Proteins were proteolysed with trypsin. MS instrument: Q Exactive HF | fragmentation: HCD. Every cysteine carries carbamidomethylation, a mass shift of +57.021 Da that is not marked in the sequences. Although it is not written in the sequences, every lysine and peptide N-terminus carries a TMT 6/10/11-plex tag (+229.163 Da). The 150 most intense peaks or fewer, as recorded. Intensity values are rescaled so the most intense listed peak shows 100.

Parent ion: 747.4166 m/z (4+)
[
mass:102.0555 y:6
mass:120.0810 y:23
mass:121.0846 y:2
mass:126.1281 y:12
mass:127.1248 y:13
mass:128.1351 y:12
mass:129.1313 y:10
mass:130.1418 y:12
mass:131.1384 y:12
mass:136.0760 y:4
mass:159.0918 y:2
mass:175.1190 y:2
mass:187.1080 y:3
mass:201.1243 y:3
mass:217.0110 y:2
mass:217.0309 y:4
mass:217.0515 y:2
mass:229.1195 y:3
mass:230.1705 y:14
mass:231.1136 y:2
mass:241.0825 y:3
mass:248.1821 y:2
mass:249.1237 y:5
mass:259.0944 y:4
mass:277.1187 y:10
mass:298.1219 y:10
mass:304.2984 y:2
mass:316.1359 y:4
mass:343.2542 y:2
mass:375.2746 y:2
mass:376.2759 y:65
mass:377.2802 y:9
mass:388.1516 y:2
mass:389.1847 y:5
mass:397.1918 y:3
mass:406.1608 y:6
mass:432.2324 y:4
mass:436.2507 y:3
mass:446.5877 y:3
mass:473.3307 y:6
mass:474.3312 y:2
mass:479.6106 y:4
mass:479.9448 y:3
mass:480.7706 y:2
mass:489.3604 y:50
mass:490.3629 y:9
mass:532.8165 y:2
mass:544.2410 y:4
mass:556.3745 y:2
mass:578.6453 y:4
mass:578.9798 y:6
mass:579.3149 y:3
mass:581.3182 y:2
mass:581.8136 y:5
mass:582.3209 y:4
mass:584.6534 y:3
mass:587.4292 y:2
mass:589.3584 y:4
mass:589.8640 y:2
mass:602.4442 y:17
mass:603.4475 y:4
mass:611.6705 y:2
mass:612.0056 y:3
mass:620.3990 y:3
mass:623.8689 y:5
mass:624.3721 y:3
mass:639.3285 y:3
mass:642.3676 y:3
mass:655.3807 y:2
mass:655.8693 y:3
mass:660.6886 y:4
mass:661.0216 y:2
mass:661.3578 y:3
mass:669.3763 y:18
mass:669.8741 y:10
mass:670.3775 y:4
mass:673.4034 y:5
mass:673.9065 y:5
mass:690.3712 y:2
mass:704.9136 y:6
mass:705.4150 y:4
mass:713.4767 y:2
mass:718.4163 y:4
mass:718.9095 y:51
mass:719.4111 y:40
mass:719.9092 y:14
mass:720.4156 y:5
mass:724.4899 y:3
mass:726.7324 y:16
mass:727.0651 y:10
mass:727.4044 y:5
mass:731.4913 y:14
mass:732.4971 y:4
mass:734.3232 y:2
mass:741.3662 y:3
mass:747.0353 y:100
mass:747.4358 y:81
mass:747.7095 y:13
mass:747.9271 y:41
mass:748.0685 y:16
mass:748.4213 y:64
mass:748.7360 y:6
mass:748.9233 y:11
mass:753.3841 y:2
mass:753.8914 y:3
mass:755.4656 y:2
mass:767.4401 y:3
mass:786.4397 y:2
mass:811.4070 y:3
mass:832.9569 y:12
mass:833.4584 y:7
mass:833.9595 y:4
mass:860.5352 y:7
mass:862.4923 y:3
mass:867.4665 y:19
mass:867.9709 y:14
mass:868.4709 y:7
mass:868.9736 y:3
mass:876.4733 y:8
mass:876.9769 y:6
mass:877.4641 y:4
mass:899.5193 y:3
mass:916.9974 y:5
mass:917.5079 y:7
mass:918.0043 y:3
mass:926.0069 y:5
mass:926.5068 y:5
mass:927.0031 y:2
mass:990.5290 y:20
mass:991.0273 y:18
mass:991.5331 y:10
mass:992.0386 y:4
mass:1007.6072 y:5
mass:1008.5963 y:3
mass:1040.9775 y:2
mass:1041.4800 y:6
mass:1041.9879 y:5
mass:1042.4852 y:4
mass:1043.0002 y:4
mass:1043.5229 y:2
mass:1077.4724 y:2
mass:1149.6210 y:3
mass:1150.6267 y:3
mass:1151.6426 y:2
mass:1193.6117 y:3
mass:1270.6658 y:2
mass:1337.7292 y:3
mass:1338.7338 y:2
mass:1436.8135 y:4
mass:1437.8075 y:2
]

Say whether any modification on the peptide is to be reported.
No reportable modification.

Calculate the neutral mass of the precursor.
(m/z − 1.00728) × 4 = 2985.637 Da.

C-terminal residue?
Lysine [K].

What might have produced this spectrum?
KHPNEICVPMSVEFEELLK
Est. probability: 99%

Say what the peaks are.
102.0555,imm(E)
120.0810,imm(F)
121.0846,imm(F) M+1
126.1281,tag reporter
127.1248,tag reporter
128.1351,tag reporter
129.1313,tag reporter
130.1418,tag reporter
131.1384,tag reporter
187.1080,int. SV
201.1243,int. VE-28
229.1195,int. VE
230.1705,cleaved tag
241.0825,int. EE-18
249.1237,int. EF-28
259.0944,int. EE
277.1187,int. EF
298.1219,int. PMS-18
316.1359,int. PMS
376.2759,y1
377.2802,y1 M+1
388.1516,int. EFE-18
406.1608,int. EFE
446.5877,b7^3
479.6106,b8^3
479.9448,b8^3 M+1
489.3604,y2
490.3629,y2 M+1
532.8165,b5^2
584.6534,b11^3
587.4292,b1
589.3584,b6^2
589.8640,b6^2 M+1
602.4442,y3
603.4475,y3 M+1
660.6886,b13^3
661.0216,b13^3 M+1
661.3578,b13^3 M+2
669.3763,b7^2
669.8741,b7^2 M+1
670.3775,b7^2 M+2
713.4767,y4-18
718.9095,b8^2
719.4111,b8^2 M+1
719.9092,b8^2 M+2
720.4156,b8^2 M+3
724.4899,b2
731.4913,y4
732.4971,y4 M+1
767.4401,b9^2
832.9569,b10^2
833.4584,b10^2 M+1
833.9595,b10^2 M+2
860.5352,y5
867.4665,b11-18^2
867.9709,b11-18^2 M+1
868.4709,b11-18^2 M+2
868.9736,b11-18^2 M+3
876.4733,b11^2
876.9769,b11^2 M+1
916.9974,b12-18^2
917.5079,b12-17^2
918.0043,b12-17^2 M+1
926.0069,b12^2
926.5068,b12^2 M+1
927.0031,b12^2 M+2
990.5290,b13^2
991.0273,b13^2 M+1
991.5331,b13^2 M+2
992.0386,b13^2 M+3
1007.6072,y6
1337.7292,b7
1338.7338,b7 M+1
1436.8135,b8
1437.8075,b8 M+1

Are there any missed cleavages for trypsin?
The enzyme failed to cut after K1, giving a count of 1.

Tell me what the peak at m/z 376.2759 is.
The peak at m/z 376.2759 comes from y1, that is, the last residue (K), charge 1+.